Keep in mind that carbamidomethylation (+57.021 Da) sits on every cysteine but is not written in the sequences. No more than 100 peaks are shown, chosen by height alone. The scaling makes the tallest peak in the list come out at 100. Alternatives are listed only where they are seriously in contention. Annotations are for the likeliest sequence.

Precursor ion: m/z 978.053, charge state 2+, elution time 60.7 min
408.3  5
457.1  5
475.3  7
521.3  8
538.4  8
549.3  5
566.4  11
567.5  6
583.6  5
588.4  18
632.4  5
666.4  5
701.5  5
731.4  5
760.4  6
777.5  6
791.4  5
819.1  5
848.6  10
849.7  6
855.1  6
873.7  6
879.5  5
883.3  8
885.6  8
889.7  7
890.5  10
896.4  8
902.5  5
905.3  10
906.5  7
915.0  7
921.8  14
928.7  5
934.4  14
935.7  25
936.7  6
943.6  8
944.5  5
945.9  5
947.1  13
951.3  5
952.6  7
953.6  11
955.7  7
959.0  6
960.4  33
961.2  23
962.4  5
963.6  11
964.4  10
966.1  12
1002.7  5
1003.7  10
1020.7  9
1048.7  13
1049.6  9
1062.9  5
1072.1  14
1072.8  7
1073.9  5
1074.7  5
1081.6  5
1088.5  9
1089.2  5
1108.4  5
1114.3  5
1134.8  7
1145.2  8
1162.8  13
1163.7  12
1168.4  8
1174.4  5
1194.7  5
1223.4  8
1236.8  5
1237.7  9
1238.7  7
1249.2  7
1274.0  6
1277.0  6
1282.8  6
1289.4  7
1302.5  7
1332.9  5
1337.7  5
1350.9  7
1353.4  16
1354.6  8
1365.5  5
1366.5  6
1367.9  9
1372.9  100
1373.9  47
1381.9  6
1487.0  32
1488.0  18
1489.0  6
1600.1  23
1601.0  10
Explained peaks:
m/z 475.3: y4+
m/z 588.4: y5+
m/z 701.5: y6+
m/z 848.6: y7+
m/z 935.7: y8+
m/z 1048.7: y9+
m/z 1162.8: y10+
m/z 1372.9: y12+
m/z 1487.0: y13+
m/z 1600.1: y14+
m/z 885.6: y16++
m/z 583.6: b6+
m/z 1020.7: b10+
m/z 1367.9: b13+
m/z 566.4: b6-NH3+
m/z 890.5: b9-NH3+
m/z 1002.7: b10-H2O+
m/z 1003.7: b10-NH3+
m/z 1236.8: b12-H2O+
m/z 1237.7: b12-NH3+
m/z 1350.9: b13-NH3+
m/z 849.7: y7+ iso1
m/z 936.7: y8+ iso1
m/z 1049.6: y9+ iso1
m/z 1163.7: y10+ iso1
m/z 1238.7: b12-NH3+ iso1
m/z 1373.9: y12+ iso1
m/z 1488.0: y13+ iso1
m/z 1601.0: y14+ iso1
Proposed peptide: GQGILNPLNLSFIIEQAK
Confidence: secure
Calculated monoisotopic mass: 1954.0888 Da; Share of listed intensity explained: 46%; Organism: Bacillus subtilis; Observed mass: 1954.091 Da

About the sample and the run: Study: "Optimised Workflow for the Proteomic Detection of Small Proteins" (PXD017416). Derived from Bacillus subtilis subsp. subtilis str. 168. Conditions of this sample: strain: 168 trp+; material: cells (intracellular proteins); extract: Lys-C digest; method: LTQ Orbitrap Elite, CID. These are CID spectra. Expect fragment mass errors of up to 0.5 m/z.